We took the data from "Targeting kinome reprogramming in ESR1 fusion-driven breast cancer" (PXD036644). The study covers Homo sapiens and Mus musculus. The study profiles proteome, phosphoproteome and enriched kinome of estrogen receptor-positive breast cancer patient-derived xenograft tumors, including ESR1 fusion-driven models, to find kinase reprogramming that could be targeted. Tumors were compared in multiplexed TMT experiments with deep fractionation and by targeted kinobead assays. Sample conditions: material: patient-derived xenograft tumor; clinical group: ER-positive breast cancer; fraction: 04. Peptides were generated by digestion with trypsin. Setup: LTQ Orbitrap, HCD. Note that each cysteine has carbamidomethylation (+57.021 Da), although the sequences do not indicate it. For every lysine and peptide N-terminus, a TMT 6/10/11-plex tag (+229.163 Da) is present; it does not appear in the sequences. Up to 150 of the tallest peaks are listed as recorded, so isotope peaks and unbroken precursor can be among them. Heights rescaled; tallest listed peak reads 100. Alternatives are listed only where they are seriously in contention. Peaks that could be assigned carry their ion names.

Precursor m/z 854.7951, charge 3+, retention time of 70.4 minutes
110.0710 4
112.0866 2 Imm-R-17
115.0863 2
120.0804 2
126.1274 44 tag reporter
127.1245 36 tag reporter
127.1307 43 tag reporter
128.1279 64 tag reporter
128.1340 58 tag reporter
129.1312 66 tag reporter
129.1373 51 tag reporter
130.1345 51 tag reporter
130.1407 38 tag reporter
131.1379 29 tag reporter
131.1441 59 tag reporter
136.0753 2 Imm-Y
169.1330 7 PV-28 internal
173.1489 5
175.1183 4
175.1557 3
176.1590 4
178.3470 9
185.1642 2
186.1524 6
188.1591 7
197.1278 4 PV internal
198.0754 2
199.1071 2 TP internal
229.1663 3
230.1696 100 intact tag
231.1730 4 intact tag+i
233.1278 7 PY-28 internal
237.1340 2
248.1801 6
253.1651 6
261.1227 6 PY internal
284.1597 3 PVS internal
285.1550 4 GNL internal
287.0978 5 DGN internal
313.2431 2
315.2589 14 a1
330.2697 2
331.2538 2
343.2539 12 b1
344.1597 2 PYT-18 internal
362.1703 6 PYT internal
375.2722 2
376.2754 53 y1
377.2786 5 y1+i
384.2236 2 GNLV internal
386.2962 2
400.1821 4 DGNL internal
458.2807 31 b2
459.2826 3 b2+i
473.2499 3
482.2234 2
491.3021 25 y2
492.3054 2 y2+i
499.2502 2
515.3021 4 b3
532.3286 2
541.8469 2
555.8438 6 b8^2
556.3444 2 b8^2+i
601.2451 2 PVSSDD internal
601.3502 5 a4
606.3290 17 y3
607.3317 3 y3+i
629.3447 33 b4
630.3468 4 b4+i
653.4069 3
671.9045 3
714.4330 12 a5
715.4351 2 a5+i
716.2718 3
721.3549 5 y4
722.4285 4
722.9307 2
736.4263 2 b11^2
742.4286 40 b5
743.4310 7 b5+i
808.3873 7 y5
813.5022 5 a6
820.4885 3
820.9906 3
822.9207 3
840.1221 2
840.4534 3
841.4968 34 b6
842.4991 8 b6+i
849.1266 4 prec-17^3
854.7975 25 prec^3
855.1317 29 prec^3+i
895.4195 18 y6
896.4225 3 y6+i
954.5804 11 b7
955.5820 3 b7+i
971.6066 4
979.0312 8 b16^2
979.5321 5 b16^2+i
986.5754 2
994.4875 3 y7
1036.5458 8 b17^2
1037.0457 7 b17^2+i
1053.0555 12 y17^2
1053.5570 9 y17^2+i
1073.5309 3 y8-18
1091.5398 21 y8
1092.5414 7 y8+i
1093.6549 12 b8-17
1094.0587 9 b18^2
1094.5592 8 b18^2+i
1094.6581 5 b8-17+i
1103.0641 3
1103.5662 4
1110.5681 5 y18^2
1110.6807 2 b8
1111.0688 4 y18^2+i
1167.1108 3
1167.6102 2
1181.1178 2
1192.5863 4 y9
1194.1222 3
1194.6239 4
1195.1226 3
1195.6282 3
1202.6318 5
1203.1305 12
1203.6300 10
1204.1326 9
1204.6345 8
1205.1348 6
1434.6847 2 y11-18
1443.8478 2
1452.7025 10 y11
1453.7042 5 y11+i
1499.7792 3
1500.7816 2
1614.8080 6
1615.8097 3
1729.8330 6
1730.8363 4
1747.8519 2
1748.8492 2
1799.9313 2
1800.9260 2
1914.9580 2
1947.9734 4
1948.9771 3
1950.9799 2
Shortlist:
- IDGNLVIRPYTPVSSDDDK | high
Molecular formula: C107[13C]8H186N26[15N]2O37
Theoretical neutral mass: 2561.3743 Da
Mass error: -4.2 ppm
Matched intensity: 84%
Cleavages seen: 17 of 18
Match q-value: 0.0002
Protein: NADH-cytochrome b5 reductase 3 (Cyb5r3, Q9DCN2)
Location: 85-103
Measured neutral mass: 2561.363 Da
Stretches of unproven order: P9-Y10